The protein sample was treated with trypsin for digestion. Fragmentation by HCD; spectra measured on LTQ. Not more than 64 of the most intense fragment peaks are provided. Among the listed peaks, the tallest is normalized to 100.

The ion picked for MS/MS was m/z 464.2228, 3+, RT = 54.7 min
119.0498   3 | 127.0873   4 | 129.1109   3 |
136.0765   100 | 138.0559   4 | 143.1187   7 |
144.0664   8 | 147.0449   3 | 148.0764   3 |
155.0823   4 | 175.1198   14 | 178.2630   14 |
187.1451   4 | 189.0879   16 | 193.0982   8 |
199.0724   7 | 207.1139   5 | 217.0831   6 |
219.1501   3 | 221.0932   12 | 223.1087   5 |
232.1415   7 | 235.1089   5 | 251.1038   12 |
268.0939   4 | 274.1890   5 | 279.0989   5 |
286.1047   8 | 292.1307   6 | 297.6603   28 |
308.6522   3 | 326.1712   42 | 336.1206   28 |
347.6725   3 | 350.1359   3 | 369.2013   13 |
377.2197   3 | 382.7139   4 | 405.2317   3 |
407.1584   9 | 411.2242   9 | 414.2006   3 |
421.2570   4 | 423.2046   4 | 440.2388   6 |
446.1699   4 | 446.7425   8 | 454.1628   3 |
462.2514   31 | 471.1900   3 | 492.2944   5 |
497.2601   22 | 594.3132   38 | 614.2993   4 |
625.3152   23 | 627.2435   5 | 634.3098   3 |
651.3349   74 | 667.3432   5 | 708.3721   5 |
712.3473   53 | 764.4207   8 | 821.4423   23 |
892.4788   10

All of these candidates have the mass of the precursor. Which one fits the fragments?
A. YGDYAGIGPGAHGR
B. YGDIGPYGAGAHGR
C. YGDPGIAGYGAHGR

YGDYAGIGPGAHGR, option A. b and y ions matched: 19 for A, 9 for B and 8 for C.

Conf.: high, 99%
Assignments: 136.0765 is Imm-Y, 651.3349 is y7, 326.1712 is y7 2+, 594.3132 is y6, 297.6603 is y6 2+, 336.1206 is b3, 821.4423 is y9, 497.2601 is y5, 175.1198 is y1, 369.2013 is y3, 221.0932 is b2, 251.1038 is int(DY-CO), 892.4788 is y10, 411.2242 is y9 2+, 407.1584 is int(GDYA), 193.0982 is a2, 446.7425 is y10 2+, 764.4207 is y8, 232.1415 is y2, 440.2388 is y4, 292.1307 is int(YAG), 279.0989 is int(DY), 235.1089 is int(YA), 207.1139 is int(YA-CO), 627.2435 is b6, 127.0873 is int(GP-CO), 614.2993 is y13 2+, 155.0823 is int(GP), 382.7139 is y8 2+, 350.1359 is int(DYA), 634.3098 is y7-NH3